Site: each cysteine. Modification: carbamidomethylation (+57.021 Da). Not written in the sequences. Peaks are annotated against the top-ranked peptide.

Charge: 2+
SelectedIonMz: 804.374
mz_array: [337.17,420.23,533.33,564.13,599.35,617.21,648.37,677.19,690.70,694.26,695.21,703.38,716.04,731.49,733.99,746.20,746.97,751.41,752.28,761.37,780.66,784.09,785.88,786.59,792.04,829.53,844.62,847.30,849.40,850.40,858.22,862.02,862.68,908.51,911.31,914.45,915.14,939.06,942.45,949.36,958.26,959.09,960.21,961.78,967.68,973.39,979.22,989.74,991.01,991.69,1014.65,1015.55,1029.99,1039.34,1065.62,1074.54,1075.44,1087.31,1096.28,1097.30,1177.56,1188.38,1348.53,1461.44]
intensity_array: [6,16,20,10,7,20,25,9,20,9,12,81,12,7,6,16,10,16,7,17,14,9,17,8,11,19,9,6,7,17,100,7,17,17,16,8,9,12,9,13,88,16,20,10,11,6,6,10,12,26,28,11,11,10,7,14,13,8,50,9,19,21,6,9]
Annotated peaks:
420.23,y3
533.33,y4
599.35,b5-H2O
617.21,b5
648.37,y5
703.38,y11^2
746.20,b6
761.37,y6
847.30,b7
862.68,y7
942.45,b8-H2O
960.21,b8
973.39,y8-H2O
991.69,y8
1177.56,y9
1188.38,b10
1348.53,b11
1461.44,b12
Match: DSPMWETLDICLK
ID confidence: very strong
Modifications: only the fixed ones | Chemical formula: C70H110N16O23S2 | Calculated mass: 1606.7371 Da | Intensity explained: 32% | Cleavages seen: 10 of 12 | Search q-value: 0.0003 | Measured neutral mass: 1606.733 Da

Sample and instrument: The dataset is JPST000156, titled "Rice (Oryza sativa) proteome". organism=Oryza sativa. Recorded for this sample: material: undifferentiated cultured cells; extract: tryptic digest. Peptides were generated by digestion with trypsin. The instrument used was LTQ Orbitrap. Fragment m/z values are accurate only to about 0.5.